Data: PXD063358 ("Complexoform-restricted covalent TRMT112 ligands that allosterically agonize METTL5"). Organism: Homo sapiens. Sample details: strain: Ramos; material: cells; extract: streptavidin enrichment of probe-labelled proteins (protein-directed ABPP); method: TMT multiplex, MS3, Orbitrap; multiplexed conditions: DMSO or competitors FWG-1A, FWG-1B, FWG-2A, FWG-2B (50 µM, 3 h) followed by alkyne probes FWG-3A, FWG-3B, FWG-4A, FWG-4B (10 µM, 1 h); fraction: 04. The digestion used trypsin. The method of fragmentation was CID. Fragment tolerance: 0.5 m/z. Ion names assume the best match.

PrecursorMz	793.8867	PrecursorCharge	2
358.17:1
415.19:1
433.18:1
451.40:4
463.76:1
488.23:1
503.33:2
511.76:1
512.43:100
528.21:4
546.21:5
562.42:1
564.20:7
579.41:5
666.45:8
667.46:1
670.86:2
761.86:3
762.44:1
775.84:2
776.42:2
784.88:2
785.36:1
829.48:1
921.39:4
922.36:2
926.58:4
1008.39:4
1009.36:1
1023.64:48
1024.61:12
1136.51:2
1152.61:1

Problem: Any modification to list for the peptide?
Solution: Yes, report a TMTpro tag on K11.

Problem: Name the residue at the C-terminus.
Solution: Lysine, symbol K.

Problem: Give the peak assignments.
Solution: [(451.40, "y1 +K(tmtpro)"), (579.41, "y2 +Q"), (666.45, "y3 +S"), (829.48, "y4 +Y"), (926.58, "y5 +P"), (1023.64, "y6 +P"), (512.43, "y6²⁺"), (670.86, "y9²⁺ +STE"), (564.20, "b5"), (921.39, "b8 +PPY"), (1008.39, "b9 +S"), (1136.51, "b10 +Q"), (546.21, "b5-H2O"), (784.88, "p-H2O²⁺"), (667.46, "y3 isotope"), (922.36, "b8 isotope"), (1009.36, "b9 isotope"), (1024.61, "y6 isotope")]

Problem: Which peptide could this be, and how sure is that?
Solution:
* MDSTEPPYSQK(tmtpro), probability 0.99